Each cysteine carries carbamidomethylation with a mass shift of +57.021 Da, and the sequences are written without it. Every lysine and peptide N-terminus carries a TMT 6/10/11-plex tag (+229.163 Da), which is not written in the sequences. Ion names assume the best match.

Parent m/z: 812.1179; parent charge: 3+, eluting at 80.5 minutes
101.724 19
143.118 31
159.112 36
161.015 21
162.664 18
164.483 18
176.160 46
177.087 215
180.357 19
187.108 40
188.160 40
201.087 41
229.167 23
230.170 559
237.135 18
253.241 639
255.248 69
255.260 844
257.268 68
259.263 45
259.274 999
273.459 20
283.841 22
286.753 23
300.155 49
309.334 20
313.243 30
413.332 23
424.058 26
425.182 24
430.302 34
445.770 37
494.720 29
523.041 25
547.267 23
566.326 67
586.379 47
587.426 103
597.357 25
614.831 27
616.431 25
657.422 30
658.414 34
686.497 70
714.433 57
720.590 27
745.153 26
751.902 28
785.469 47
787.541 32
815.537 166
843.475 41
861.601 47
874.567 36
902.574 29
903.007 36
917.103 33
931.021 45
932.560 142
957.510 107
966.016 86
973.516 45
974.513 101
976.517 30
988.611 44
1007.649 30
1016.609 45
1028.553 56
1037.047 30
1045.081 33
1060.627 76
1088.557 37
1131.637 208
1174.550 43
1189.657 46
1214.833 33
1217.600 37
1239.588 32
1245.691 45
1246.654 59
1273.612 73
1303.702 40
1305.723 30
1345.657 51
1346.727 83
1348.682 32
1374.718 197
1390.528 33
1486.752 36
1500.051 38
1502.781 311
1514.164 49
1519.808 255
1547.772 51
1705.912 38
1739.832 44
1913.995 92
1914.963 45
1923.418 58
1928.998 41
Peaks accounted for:
ion	m/z
y2	177.087
whole tag	230.170
int(VEA)	300.155
b6 2+	566.326
int(KVE)	586.379
b1	587.426
b7-NH3 2+	614.831
b2	686.497
int(EQKV)	714.433
b9 2+	751.902
a3	787.541
b3	815.537
b4	902.574
y7	932.560
a5	988.611
b5	1016.609
y8	1060.627
b6	1131.637
y9	1189.657
b7	1245.691
y10	1303.702
a8	1346.727
b8	1374.718
b9	1502.781
ID: KVESNDNEQKVEAVSA
How sure: 99%
Lower-ranked matches: none found
Chemical formula: C95[13C]12H179N24[15N]3O36
Calculated monoisotopic mass: 2433.3320 Da
Precursor error: -0.0 ppm
Backbone bonds with an ion: 10 of 15
Stretches of unproven order: K10-V14, S15-A16

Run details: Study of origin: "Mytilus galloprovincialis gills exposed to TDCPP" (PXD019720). Biological source: Mytilus galloprovincialis. Recorded for this sample: run type: fraction series; material: gills; mixed conditions: control, solvent control (acetone) and TDCPP 10 µg/L at 7 and 28 days; extract: high pH reversed-phase peptide fraction; fraction: fraction 4. Protease for the digest: trypsin. The mass spectrometer used for acquisition was LTQ Orbitrap Elite.